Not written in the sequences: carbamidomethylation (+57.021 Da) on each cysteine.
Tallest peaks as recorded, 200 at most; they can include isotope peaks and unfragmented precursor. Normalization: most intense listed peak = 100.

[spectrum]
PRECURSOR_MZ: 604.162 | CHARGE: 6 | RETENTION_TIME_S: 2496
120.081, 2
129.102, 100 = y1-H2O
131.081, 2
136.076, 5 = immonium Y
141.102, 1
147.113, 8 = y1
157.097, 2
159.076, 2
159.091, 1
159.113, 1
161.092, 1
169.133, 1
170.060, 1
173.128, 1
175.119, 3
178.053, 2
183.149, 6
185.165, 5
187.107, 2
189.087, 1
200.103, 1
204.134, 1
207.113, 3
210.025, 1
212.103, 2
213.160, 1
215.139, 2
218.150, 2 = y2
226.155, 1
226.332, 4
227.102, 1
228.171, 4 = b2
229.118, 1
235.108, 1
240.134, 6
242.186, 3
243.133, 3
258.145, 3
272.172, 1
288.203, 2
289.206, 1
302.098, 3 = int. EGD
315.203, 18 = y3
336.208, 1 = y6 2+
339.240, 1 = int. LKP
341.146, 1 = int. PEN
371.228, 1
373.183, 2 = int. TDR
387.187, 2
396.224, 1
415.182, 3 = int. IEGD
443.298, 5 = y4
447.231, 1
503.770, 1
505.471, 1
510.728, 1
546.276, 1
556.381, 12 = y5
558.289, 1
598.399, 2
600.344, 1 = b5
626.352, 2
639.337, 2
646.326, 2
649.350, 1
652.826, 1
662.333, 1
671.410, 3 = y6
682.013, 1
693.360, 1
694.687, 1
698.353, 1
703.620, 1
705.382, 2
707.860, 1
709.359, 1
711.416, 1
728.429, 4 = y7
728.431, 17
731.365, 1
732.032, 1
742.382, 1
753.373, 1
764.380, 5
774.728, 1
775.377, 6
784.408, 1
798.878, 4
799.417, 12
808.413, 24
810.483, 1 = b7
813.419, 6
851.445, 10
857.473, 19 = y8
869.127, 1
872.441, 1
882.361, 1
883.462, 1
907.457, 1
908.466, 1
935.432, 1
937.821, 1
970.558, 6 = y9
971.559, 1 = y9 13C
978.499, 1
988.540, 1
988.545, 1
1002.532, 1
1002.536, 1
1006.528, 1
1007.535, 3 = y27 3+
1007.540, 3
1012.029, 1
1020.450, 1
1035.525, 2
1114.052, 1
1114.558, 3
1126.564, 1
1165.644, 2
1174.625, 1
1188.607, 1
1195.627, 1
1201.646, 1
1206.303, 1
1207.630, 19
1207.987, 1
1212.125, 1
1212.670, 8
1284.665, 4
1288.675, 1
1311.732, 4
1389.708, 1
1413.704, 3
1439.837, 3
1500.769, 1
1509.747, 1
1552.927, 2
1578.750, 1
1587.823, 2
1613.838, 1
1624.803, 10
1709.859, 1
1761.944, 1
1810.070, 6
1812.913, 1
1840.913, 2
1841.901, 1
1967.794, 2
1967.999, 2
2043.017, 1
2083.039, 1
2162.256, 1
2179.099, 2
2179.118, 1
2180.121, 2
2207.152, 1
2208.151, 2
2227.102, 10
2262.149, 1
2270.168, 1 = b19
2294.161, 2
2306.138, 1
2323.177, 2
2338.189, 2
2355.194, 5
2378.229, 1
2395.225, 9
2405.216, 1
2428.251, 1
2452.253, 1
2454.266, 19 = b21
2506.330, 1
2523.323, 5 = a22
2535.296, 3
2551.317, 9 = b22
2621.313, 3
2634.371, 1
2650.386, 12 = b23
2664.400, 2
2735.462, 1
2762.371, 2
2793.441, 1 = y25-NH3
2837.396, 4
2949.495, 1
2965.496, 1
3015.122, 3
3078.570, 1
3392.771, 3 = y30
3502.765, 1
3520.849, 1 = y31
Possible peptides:
#1 VKTDRPLPENPYHSRPRPEPSPVIEGDLKPAK (0.90)
Modified residues: none
Molecular formula: C161H259N47O48
Intensity explained: 40%
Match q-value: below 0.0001
Source protein: NADH dehydrogenase [ubiquinone] 1 alpha subcomplex subunit 8 (Ndufa8, F7EXQ7)
Species: Rattus norvegicus
Measured neutral mass: 3618.928 Da
Order not fixed by the main ion series: T3-R5, P6-L7, P8-E19, P20-S21

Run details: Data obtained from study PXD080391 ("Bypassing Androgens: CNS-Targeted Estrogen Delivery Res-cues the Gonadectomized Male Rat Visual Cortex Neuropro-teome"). The biological material was derived from Rattus norvegicus. Experimental condition: strain: Brown Norway; material: visual cortex; treatment: orchiectomy. Digestion was done with trypsin. Instrument of acquisition: Orbitrap Exploris 480.